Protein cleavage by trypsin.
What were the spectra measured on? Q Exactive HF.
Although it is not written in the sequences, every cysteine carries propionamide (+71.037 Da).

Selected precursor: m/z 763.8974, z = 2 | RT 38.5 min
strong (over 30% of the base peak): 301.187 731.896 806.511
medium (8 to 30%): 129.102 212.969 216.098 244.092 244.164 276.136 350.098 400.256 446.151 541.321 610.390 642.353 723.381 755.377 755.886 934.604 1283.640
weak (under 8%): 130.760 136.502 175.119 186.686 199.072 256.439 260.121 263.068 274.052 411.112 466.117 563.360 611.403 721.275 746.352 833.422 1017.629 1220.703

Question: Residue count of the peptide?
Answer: 14 residues long.

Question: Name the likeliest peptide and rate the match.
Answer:
1) NESDM(ox)KPVPIVGPK: near certain

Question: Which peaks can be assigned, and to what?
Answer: y1-H2O+ at 129.102 | a2+ at 216.098 | b2+ at 244.092 | y2+ at 244.164 | internal DM(ox) at 263.068 | internal M(ox)K at 276.136 | y3+ at 301.187 | internal SDM(ox) at 350.098 | y4+ at 400.256 | b4+ at 446.151 | y10++ at 541.321 | y6+ at 610.390 | y12++ at 642.353 | b6+ at 721.275 | p-CH4SO++ at 731.896 | p-NH3++ at 755.377 | y8+ at 806.511 | y9+ at 934.604

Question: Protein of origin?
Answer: Saccharopine dehydrogenase-like oxidoreductase (SCCPDH, Q3T067), residues 215 to 228.

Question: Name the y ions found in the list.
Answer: y2, y3, y4, y6, y8, y9, y10 and y12.

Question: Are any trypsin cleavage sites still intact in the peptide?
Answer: None were missed.